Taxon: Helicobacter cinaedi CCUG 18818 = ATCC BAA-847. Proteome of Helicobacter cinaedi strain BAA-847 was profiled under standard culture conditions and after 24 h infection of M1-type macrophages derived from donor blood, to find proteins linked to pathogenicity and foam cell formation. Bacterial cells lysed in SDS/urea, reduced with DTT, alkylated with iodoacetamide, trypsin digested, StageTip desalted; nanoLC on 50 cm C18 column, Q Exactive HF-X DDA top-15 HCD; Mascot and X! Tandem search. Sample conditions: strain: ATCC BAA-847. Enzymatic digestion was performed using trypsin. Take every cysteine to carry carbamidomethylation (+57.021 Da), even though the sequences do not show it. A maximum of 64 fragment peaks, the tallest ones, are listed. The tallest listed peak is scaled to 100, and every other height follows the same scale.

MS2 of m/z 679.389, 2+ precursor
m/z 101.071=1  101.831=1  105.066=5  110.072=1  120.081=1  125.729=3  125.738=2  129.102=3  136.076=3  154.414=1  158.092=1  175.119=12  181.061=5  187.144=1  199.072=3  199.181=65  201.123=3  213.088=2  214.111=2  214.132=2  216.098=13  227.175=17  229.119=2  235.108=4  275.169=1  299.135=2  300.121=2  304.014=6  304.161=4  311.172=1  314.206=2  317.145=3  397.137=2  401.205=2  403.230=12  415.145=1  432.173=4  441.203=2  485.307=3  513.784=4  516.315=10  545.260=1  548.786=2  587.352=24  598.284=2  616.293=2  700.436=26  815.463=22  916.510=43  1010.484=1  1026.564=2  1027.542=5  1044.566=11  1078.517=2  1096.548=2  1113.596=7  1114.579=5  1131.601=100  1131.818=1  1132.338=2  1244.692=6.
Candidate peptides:
1. IISQTDIAIVER | confident
Modified residues: none | Molecular formula: C59H104N16O20 | Calculated monoisotopic mass: 1356.7613 Da | Share of listed intensity explained: 85% | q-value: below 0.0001 | Protein: Mec-2 family protein (HCBAA847_1951, A0AAI8MPP6) | Location: 22-33 | Observed mass: 1356.763 Da
Ion assignments: {"y1": 175.119, "y2": 304.161, "y3": 403.230, "y4": 516.315, "y5": 587.352, "y6": 700.436, "y7": 815.463, "y8": 916.510, "y9": 1044.566, "y10": 1131.601, "y11": 1244.692, "b2": 227.175, "b3": 314.206, "y1-NH3": 158.092, "y9-H2O": 1026.564, "y9-NH3": 1027.542, "y9-H2O^2+": 513.784, "y10-H2O": 1113.596, "y10-NH3": 1114.579, "a2": 199.181, "internal IS": 201.123, "internal SQ": 216.098, "internal DI": 229.119, "internal SQT-H2O": 299.135, "internal SQT": 317.145, "internal TDIA": 401.205, "internal SQTD": 432.173, "Q immonium": 101.071}